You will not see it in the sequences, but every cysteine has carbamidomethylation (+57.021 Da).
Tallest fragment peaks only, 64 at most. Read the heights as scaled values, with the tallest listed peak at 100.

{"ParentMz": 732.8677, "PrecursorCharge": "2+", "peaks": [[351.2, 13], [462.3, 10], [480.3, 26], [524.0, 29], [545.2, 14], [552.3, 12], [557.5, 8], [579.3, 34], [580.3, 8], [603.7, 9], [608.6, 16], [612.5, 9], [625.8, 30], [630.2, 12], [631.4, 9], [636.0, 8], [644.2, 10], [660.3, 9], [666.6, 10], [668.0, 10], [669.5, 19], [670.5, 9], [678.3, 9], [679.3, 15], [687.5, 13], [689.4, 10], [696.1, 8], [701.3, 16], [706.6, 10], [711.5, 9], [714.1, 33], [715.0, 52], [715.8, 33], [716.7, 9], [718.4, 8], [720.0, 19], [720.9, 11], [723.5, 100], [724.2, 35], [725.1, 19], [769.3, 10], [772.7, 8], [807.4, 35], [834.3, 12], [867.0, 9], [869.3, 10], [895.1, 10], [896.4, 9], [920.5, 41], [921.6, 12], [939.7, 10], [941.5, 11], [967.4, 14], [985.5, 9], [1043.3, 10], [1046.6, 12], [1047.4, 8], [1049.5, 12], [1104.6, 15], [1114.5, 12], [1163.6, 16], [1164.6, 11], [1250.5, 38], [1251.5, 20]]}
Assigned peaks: 351.2 [y3]; 480.3 [y4]; 545.2 [b5]; 579.3 [y5]; 580.3 [y5+i]; 625.8 [y11²⁺]; 660.3 [y6-H2O]; 678.3 [y6]; 723.5 [parent-H2O²⁺]; 769.3 [b7-H2O]; 807.4 [y7]; 920.5 [y8]; 921.6 [y8+i]; 967.4 [b9-H2O]; 985.5 [b9]; 1049.5 [y9]; 1114.5 [b10]; 1163.6 [y10]; 1164.6 [y10+i]; 1250.5 [y11]; 1251.5 [y11+i]
Shortlist:
- TLSNELEVVEGM[Oxidation]K	0.99
Mods: oxidation on M12
Theoretical neutral mass: 1463.7178 Da
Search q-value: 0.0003
Source protein: Uncharacterized protein (KP509_25G075100, A0A8T2RSJ1)
Precursor neutral mass: 1463.721 Da
Stretches of unproven order: T1-L2, G11-K13

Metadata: The sample was taken from Ceratopteris richardii. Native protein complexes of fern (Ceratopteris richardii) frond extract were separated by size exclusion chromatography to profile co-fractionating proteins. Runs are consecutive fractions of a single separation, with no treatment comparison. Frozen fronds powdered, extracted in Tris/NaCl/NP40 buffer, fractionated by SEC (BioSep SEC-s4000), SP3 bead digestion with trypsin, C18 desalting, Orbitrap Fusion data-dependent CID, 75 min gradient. Recorded for this sample: run type: fraction series; material: frond extract; extract: native extract, size exclusion chromatography. The peptides come from proteins digested with trypsin. Instrument used: Orbitrap Fusion. Expect fragment mass errors of up to 0.5 m/z.